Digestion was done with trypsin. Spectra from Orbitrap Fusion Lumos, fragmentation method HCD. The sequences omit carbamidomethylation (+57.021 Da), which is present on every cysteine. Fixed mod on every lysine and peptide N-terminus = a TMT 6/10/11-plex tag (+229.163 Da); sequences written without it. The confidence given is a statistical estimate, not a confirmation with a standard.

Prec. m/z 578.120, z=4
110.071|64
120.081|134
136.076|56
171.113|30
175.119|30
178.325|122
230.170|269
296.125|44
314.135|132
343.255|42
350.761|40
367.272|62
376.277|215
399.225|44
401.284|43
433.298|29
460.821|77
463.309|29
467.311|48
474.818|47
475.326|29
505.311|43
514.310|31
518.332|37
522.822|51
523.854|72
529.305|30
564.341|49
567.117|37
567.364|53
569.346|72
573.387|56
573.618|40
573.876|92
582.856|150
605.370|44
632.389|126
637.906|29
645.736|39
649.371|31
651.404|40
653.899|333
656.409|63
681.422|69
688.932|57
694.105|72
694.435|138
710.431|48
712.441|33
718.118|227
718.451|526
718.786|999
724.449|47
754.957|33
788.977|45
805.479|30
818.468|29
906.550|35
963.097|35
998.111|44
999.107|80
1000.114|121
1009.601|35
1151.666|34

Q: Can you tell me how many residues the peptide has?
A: 12 residues long.

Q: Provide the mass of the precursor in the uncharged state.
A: Subtract 1.00728 from the m/z and multiply the result by 4: 2308.451 Da.

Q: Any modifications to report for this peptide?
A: No, none.

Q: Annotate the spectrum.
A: y1 376.277 | y2^2 367.272 | y4^2 467.311 | y5^2 523.854 | y6^2 573.387 | y7^2 637.906 | y8^2 681.422 | y9^2 754.957 | y10^2 805.479 | y11^3 656.409 | b1 343.255 | b2^2 350.761 | b3^2 401.284 | b4^2 474.818 | b5^2 518.332 | b6^2 582.856 | b7^2 632.389 | b8^2 688.932 | b9^2 724.449 | b10^2 788.977 | prec-H2O^4 573.618 | imm(F) 120.081 | cleaved tag 230.170

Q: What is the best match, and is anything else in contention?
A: IKTFSEVLAEKK
Certainty: 99%